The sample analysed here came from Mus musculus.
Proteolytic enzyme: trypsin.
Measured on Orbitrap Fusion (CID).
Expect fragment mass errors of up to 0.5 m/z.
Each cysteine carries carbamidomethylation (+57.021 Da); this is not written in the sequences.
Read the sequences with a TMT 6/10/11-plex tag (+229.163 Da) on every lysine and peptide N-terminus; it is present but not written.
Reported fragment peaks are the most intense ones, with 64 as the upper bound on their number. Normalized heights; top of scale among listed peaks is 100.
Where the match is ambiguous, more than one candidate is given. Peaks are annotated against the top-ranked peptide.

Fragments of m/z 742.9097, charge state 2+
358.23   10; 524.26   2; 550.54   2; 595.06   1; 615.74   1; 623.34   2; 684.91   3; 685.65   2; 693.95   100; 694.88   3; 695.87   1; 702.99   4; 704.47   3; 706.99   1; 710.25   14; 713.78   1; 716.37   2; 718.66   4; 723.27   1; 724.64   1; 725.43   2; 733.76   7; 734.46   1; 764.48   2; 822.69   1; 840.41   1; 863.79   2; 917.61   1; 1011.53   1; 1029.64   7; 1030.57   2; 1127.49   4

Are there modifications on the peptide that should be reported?
Yes. To report: phosphorylation on S3.

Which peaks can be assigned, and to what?
764.48: y5; 1127.49: y8; 358.23: b1; 1029.64: y8-H3PO4; 524.26: b3-H3PO4; 623.34: b4-H3PO4; 704.47: b4-NH3; 1011.53: b8-H3PO4; 693.95: precursor-H3PO4++

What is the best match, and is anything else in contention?
QPS(+79.97)VTISSK
Chance of being right: 0.99
Alternatives: none

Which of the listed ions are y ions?
y5 and y8.

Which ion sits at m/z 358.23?
It is b1 at m/z 358.23: the first residue (Q), charge 1+.

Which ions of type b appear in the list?
b1.